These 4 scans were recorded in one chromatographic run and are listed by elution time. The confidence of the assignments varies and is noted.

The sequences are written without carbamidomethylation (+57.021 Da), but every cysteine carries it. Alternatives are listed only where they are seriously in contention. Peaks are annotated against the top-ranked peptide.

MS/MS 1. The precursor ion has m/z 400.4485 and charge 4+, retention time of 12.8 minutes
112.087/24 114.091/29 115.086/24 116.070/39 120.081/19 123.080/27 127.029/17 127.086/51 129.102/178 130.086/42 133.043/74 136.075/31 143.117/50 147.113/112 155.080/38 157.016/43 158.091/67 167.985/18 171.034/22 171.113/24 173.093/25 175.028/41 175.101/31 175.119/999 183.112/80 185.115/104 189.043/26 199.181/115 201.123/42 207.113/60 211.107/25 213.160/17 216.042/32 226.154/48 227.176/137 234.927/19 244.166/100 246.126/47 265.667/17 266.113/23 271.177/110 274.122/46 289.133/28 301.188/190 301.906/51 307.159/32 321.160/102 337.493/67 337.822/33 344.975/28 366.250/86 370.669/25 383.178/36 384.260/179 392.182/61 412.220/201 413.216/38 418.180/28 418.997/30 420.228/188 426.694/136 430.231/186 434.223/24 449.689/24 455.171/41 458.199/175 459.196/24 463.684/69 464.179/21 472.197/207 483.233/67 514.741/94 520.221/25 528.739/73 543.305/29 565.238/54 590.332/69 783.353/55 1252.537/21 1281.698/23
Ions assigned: y1-18 129.102 | y1-17 130.086 | immonium C(cam) 133.043 | y1 147.113 | y2-18 226.154 | y2 244.166 | b2 289.133 | y3 301.188 | b6-18^2 383.178 | b6^2 392.182 | y4-18 412.220 | y4 430.231 | b7-17^2 463.684 | b7^2 472.197 | b8-17^2 520.221 | b8^2 528.739 | b6 783.353
Assignment: KCQQTHCIIEGPK [confident]
Elemental formula: C66H111N21O21S2
Intensity explained: 29%
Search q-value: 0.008

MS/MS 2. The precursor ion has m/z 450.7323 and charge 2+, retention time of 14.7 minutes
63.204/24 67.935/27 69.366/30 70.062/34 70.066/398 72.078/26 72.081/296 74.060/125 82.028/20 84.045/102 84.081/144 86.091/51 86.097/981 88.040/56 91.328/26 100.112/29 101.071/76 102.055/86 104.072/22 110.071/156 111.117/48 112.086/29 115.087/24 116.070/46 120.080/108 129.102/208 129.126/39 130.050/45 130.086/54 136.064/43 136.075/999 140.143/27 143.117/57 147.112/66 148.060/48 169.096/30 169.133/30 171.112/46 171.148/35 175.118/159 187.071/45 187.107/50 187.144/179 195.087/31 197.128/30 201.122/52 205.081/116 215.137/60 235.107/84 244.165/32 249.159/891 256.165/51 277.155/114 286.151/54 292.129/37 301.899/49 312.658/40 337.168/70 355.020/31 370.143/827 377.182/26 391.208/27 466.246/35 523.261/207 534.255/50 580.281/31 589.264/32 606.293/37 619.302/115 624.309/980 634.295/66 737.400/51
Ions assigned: immonium T 74.060 | immonium Q-17 84.045 | immonium L/I 86.097 | immonium Q 101.071 | immonium R-17 112.086 | immonium Y 136.075 | y1 175.118 | internal IT-28 187.144 | internal IT-18 197.128 | internal IT 215.137 | a2 249.159 | b2 277.155 | y2-17 286.151 | internal YQ 292.129 | y5^2 312.658 | y3 466.246 | y4 523.261 | b5-18 580.281 | y5-18 606.293 | y5 624.309 | y6 737.400
Assignment: YITGYQR [fairly confident]
Elemental formula: C41H61N11O12
Intensity explained: 56%
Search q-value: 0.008
Species: Mus musculus

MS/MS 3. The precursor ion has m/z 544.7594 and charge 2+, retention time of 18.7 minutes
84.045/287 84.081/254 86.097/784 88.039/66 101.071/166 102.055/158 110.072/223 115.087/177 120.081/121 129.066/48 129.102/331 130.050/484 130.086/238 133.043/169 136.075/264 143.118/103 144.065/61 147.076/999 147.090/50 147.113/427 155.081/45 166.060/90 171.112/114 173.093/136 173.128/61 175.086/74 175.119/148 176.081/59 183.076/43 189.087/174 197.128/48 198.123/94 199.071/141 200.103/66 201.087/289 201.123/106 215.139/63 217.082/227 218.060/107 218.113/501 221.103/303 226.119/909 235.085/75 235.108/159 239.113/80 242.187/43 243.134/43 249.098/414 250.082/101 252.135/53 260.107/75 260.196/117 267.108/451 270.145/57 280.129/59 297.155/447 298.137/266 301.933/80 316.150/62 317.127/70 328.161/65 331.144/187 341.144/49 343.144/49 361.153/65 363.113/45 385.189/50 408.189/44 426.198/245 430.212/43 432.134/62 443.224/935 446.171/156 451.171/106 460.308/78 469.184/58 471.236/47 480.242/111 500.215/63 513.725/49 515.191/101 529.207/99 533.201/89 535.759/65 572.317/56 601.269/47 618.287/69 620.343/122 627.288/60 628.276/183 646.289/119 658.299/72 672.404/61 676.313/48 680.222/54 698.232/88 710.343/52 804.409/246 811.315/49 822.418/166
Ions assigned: -
Assignment: unassigned

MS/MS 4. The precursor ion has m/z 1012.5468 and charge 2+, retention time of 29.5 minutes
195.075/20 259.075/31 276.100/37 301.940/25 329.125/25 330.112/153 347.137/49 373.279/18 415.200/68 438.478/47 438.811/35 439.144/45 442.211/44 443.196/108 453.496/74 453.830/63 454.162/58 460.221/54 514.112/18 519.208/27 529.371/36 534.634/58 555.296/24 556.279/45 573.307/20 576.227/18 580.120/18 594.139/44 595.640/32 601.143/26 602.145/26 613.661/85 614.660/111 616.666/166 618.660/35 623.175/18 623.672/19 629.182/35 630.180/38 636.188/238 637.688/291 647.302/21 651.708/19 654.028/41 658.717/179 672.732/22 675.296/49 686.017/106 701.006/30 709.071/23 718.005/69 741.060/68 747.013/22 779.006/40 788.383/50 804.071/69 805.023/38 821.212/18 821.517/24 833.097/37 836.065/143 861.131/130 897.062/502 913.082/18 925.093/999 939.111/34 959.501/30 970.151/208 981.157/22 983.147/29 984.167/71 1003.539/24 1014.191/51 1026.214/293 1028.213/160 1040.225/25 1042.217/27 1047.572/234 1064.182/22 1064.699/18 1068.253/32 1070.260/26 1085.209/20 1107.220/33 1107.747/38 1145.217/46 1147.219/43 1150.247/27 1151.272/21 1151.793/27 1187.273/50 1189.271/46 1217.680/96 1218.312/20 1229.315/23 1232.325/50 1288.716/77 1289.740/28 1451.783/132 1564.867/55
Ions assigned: b2-17 259.075 | b2 276.100 | b3-18 329.125 | b3-17 330.112 | b3 347.137 | y3 373.279 | b4-18 442.211 | b4-17 443.196 | b4 460.221 | y5 529.371 | b5-18 555.296 | b5-17 556.279 | b5 573.307 | b9-18 959.501 | precursor-18^2 1003.539 | y9 1047.572 | y11 1217.680 | y12 1288.716 | y13 1451.783 | y14 1564.867
Assignment: QM(+15.99)ALIYAGIPEYEGVIIK [confident]
Elemental formula: C94H150N20O27S
Intensity explained: 18%
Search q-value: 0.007
Species: Mus musculus

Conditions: The sample originates from Mus musculus. The study asks whether transglutaminase 3 (TGM3) cross-links the MUC2 mucin and stabilizes the colonic mucus layer. Colonic mucus from wild-type and Tgm3 knockout mice was separated by composite agarose-PAGE, and MUC2 bands were excised and analysed by LC-MS/MS to characterise the mucin. Digestion was done with trypsin. These are HCD spectra acquired on Q Exactive HF.